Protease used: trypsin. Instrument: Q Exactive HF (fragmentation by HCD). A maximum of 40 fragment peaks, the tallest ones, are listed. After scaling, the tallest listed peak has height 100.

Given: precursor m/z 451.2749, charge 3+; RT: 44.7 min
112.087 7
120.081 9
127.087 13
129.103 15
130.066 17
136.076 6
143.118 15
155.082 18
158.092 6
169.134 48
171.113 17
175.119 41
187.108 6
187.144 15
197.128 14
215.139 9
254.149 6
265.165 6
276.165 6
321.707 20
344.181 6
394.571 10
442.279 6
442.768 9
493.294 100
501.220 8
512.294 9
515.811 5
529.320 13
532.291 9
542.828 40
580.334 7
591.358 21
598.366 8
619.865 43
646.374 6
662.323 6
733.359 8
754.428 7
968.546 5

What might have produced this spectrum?
LGPVTIELPTRR
Confidence: very high

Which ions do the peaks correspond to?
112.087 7 immonium R-NH3
120.081 9 none
127.087 13 internal GP-CO
129.103 15 none
130.066 17 none
136.076 6 none
143.118 15 a2
155.082 18 internal GP
158.092 6 y1-NH3
169.134 48 internal PV-CO
171.113 17 b2
175.119 41 y1
187.108 6 none
187.144 15 internal TI-CO
197.128 14 internal PV
215.139 9 internal TI
254.149 6 internal GPV
265.165 6 y4^2
276.165 6 none
321.707 20 y5^2
344.181 6 internal TIE
394.571 10 y10^3
442.279 6 none
442.768 9 y7^2
493.294 100 y8^2
501.220 8 none
512.294 9 y4-NH3
515.811 5 none
529.320 13 y4
532.291 9 none
542.828 40 y9^2
580.334 7 none
591.358 21 y10^2
598.366 8 none
619.865 43 y11^2
646.374 6 none
662.323 6 none
733.359 8 none
754.428 7 y6-NH3
968.546 5 y8-NH3